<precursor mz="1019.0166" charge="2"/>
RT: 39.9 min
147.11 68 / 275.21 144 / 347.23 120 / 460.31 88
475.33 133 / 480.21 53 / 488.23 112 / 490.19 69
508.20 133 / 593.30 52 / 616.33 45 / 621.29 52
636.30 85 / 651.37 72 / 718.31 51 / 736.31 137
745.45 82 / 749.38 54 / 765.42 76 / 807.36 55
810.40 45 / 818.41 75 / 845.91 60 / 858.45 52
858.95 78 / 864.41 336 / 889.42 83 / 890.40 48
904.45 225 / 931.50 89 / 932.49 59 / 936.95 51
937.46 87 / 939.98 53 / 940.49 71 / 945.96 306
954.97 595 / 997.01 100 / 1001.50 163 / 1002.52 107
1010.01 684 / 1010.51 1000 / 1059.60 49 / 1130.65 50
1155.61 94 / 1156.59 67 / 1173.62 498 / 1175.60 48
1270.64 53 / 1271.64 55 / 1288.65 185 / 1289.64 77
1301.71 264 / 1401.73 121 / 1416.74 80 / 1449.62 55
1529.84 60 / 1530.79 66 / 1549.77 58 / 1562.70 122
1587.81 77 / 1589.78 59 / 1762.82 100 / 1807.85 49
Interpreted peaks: 147.11 y1, 347.23 y3, 460.31 y4, 745.45 y6, 931.50 y8, 1173.62 y11, 1288.65 y12, 1401.73 y13, 1530.79 y14, 1587.81 y15, 1807.85 y17, 904.45 y17^2, 954.97 y18^2, 636.30 b6, 749.38 b7, 864.41 b8, 845.91 b16^2, 889.42 b17^2, 945.96 b18^2, 1155.61 y11-H2O, 1156.59 y11-NH3, 1270.64 y12-H2O, 1271.64 y12-NH3, 936.95 b18-H2O^2, 937.46 b18-NH3^2, 1010.01 precursor-H2O^2, 1010.51 precursor-NH3^2
Candidate sequences:
1. KTGYGEIN(+0.98)GNAGEREISLK | high
Mods: deamidation on N8; Precursor error: +0.6 ppm; Share of listed intensity explained: 63%; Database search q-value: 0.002; Organism: Mus musculus

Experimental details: Material from Mus musculus was analysed. Experimental condition: strain: NRAS-mutated mouse melanoma cells; material: cultured melanoma cells; medium: HAM F-12 with 10% fetal bovine serum; extract: anti-ARAF immunoprecipitation, on-bead tryptic digest. Cleaved with trypsin. Instrument: Q Exactive HF-X, HCD.